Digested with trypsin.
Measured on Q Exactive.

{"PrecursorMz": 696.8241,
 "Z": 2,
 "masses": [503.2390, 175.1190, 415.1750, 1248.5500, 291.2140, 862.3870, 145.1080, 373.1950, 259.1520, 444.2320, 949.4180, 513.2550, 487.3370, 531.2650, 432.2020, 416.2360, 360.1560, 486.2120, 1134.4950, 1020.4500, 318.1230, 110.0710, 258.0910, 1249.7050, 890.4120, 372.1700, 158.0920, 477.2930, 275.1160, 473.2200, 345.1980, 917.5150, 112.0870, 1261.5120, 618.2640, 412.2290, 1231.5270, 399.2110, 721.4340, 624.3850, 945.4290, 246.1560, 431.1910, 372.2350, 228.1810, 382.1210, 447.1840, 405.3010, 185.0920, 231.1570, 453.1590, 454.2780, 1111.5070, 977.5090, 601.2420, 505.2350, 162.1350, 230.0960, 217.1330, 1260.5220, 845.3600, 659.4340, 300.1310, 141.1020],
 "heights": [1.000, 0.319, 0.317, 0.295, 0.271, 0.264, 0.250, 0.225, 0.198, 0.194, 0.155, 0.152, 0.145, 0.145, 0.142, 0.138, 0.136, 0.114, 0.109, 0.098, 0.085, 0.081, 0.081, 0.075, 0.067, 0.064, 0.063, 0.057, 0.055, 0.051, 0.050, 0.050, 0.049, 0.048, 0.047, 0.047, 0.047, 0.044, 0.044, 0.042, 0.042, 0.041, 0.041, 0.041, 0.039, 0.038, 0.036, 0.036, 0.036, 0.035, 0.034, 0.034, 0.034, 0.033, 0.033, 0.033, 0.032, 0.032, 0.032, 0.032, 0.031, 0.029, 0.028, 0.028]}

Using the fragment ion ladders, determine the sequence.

For the precursor at m/z 696.8241 in charge state 2+, the neutral mass is 1391.634 Da.

Beginning at water plus a proton (19.018), read the y ions from the C-terminus:
y1 175.1190: +156.1012 = R
y3 432.2020: +257.0830 = a gap that fits C(+57.02) + P, or E + Q (order open)
y4 503.2390: +71.0370 = A
y5 618.2640: +115.0250 = D
y7 862.3870: +244.1230 = a gap that fits F + P, or L/I + M (order open)
y8 949.4180: +87.0310 = S
y9 1020.4500: +71.0320 = A
y10 1134.4950: +114.0450 = N
Mass difference, last y ion to MH+: 258.15 = N with the terminal +144.10

Take a proton (1.007) as the start and read the b series from the N-terminus:
b1 259.1520: +258.1447 = N with the terminal +144.10
b2 373.1950: +114.0430 = N
b3 444.2320: +71.0370 = A
b4 531.2650: +87.0330 = S
b 890.4120: +359.1470 = unidentified residues

The steps fix (+144.10)-NNAS[244.1230]DA[257.0830]R, where a mass stands for residues that they leave open.

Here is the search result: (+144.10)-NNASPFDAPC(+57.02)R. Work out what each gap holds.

PF weighs 244.121, for the gap of 244.1230.
PC(+57.02) weighs 257.083, for the gap of 257.0830.
The whole peptide comes to 1391.637 Da, against 1391.634 measured.

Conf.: 0.99
Annotated peaks: [(112.0870, "imm. R-NH3"), (145.1080, "intact tag"), (158.0920, "y1-NH3"), (175.1190, "y1"), (185.0920, "int. SP"), (230.0960, "int. PC(+57.02)-CO"), (231.1570, "a1"), (258.0910, "int. PC(+57.02)"), (259.1520, "b1"), (318.1230, "y2-NH3"), (345.1980, "a2"), (360.1560, "int. PFD"), (373.1950, "b2"), (415.1750, "y3-NH3"), (416.2360, "a3"), (431.1910, "int. PFDA"), (432.2020, "y3"), (444.2320, "b3"), (447.1840, "int. SPFD"), (486.2120, "y4-NH3"), (503.2390, "y4"), (513.2550, "b4-H2O"), (531.2650, "b4"), (601.2420, "y5-NH3"), (618.2640, "y5"), (845.3600, "y7-NH3"), (862.3870, "y7"), (890.4120, "b7"), (949.4180, "y8"), (1020.4500, "y9"), (1134.4950, "y10")]